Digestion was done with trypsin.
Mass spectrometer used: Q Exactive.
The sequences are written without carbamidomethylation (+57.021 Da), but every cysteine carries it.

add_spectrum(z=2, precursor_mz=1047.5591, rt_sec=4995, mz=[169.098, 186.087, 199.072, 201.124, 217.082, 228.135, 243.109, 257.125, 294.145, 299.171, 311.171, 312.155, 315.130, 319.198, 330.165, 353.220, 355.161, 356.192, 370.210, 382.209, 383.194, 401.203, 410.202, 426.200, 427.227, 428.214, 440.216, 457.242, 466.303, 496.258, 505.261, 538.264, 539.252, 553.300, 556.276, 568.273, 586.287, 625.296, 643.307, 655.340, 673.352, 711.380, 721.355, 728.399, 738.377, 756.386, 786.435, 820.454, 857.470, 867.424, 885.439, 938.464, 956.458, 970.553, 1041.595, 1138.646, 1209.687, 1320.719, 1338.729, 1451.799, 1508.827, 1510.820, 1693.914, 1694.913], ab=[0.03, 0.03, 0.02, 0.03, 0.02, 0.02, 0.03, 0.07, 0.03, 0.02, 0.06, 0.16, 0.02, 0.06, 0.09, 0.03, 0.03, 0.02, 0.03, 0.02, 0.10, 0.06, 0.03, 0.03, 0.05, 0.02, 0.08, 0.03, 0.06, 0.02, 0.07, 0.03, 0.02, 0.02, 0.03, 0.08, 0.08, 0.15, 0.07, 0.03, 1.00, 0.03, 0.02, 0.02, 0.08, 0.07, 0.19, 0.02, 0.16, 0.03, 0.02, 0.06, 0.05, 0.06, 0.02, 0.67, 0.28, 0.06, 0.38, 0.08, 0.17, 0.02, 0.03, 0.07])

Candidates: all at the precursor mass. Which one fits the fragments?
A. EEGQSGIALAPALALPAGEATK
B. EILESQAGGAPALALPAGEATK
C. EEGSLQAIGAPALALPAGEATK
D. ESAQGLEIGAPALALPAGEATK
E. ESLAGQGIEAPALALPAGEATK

It is E, ESLAGQGIEAPALALPAGEATK. Ion types: b and y; matched: 11 for A, 11 for B, 11 for C, 14 for D and 21 for E.

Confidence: 99%
Peak annotations: 169.098 = internal AP; 186.087 = internal GQ; 199.072 = b2-H2O; 201.124 = internal SL; 217.082 = b2; 243.109 = internal GQG; 257.125 = internal AGQ; 299.171 = internal QGI; 312.155 = b3-H2O; 319.198 = y3; 330.165 = b3; 353.220 = internal APAL; 355.161 = internal PAGE; 356.192 = internal GQGI; 370.210 = internal LAGQ; 383.194 = b4-H2O; 401.203 = b4; 426.200 = internal PAGEA; 428.214 = internal QGIE; 440.216 = b5-H2O; 466.303 = internal PALAL; 505.261 = y5; 568.273 = b6-H2O; 586.287 = b6; 625.296 = b7-H2O; 643.307 = b7; 655.340 = y7-H2O; 673.352 = y7; 728.399 = a8; 738.377 = b8-H2O; 756.386 = b8; 786.435 = y8; 857.470 = y9; 867.424 = b9-H2O; 885.439 = b9; 938.464 = b10-H2O; 956.458 = b10; 970.553 = y10; 1041.595 = y11; 1138.646 = y12; 1209.687 = y13; 1320.719 = y14-H2O; 1338.729 = y14; 1451.799 = y15; 1508.827 = y16; 1693.914 = y18